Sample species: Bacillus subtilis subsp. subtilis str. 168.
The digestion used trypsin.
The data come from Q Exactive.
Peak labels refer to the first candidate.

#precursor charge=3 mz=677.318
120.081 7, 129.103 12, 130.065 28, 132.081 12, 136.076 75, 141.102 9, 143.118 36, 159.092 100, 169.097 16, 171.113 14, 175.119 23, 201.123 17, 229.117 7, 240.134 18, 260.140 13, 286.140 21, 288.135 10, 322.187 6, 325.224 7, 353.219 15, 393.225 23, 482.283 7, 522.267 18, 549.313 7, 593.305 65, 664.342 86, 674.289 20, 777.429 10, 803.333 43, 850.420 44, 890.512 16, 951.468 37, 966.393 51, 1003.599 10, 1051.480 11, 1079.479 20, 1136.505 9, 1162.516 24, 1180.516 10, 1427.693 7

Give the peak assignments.
175.12 y1 +R | 322.19 y2 +F | 393.23 y3 +A | 522.27 y4 +E | 593.31 y5 +A | 664.34 y6 +A | 850.42 y7 +W | 951.47 y8 +T | 674.29 b5 | 803.33 b6 +E | 966.39 b7 +Y | 1079.48 b8 +L | 1162.52 b9-H2O | 1051.48 a8 | 260.14 internal TW-CO | 288.14 internal TW | 120.08 imm F | 136.08 imm Y | 159.09 imm W

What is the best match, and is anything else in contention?
TRDWDEYLTWAAEAFR
P(correct): 0.99

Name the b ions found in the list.
b5, b6, b7 and b8.

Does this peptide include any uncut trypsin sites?
1; cleavage was missed after R2.